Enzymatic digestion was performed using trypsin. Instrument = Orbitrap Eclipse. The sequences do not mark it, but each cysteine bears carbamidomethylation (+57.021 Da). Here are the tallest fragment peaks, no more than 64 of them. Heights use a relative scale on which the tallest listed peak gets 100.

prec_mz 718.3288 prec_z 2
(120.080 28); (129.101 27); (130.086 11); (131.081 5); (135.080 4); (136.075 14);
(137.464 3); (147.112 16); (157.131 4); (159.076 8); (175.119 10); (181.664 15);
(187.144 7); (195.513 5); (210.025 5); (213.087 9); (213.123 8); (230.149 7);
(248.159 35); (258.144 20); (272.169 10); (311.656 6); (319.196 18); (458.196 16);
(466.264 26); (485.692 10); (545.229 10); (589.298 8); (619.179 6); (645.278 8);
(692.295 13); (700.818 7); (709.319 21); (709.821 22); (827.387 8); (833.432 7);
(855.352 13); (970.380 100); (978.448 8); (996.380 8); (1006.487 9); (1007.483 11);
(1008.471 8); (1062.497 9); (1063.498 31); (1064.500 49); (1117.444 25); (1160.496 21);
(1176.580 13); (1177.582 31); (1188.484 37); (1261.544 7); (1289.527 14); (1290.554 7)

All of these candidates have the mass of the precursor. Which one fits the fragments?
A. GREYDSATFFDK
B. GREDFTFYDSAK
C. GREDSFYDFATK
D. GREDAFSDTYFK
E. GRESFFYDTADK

It is C, GREDSFYDFATK.

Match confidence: confident, 99%
Matched peaks:
970.380  b8
1188.484  b10
248.159  y2
120.080  imm(F)
129.101  y1-18
466.264  y4
1117.444  b9
709.821  precursor-17^2
1160.496  a10
709.319  precursor-18^2
319.196  y3
458.196  b4
147.112  y1
136.075  imm(Y)
1289.527  b11
855.352  b7
692.295  b6
130.086  y1-17
485.692  b8^2
545.229  b5
645.278  b11^2
978.448  y8
1261.544  a11
230.149  y2-18